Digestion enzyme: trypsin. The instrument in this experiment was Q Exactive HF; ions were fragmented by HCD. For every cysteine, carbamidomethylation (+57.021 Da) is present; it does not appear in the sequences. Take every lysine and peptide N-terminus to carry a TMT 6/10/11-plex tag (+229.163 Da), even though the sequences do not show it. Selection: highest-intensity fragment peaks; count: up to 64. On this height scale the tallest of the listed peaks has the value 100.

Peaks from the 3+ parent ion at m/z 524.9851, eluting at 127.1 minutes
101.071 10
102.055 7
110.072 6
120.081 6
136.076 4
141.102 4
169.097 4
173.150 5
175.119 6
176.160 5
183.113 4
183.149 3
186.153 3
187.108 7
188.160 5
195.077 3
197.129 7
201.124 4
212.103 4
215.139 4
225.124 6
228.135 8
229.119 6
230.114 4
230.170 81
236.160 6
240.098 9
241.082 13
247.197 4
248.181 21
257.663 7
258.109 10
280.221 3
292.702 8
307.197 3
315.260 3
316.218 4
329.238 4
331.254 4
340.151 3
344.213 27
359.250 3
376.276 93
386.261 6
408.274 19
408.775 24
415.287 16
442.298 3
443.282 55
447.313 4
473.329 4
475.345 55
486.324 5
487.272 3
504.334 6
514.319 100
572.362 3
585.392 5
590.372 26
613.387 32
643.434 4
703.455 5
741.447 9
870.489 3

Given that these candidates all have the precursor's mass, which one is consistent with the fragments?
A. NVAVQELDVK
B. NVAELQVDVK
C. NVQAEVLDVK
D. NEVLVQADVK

NVAVQELDVK, choice A.

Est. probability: 0.99
Peak assignments: 376.276 y1; 475.345 y2; 590.372 y3; 703.455 y4; 344.213 b1; 443.282 b2; 514.319 b3; 613.387 b4; 741.447 b5; 870.489 b6; 359.250 y1-NH3; 572.362 y3-H2O; 316.218 a1; 415.287 a2; 486.324 a3; 585.392 a4; 201.124 int(LD-CO); 228.135 int(VQ); 229.119 int(LD); 230.114 int(QE-CO); 240.098 int(QE-H2O); 258.109 int(QE); 101.071 imm Q; 102.055 imm E; 230.170 cleaved tag